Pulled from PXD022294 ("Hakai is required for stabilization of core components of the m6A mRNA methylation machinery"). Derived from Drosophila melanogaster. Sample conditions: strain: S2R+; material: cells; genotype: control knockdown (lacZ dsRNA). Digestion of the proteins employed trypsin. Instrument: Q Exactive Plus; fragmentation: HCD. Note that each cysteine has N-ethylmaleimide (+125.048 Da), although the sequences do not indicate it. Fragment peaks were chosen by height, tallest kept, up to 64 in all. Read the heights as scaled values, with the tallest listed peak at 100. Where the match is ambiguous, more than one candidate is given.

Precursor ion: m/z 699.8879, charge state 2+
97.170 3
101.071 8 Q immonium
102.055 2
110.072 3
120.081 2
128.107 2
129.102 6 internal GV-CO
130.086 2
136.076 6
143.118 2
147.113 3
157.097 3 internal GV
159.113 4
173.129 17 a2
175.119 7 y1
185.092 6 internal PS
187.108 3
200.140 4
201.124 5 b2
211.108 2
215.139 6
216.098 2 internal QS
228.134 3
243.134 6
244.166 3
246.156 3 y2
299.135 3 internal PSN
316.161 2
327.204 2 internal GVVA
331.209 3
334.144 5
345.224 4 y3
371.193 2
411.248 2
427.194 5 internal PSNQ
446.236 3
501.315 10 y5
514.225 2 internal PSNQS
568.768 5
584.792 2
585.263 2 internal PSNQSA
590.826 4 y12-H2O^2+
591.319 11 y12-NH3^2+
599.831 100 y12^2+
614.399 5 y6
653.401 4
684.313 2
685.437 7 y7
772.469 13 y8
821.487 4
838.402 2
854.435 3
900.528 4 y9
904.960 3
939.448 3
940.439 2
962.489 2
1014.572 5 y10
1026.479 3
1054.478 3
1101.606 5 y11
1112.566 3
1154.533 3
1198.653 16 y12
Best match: TVPSNQSAIGVVAR
How sure: very high
Calculated monoisotopic mass: 1397.7627 Da; Mass error: -1.0 ppm; Share of listed intensity explained: 69%; Cleavages seen: 11 of 13; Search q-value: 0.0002; Protein: Glutamate synthase [NADH] (Glts, M9NFH8); Species: Drosophila melanogaster; Precursor neutral mass: 1397.761 Da; Order not shown by the fragments: T1-V2, G10-V11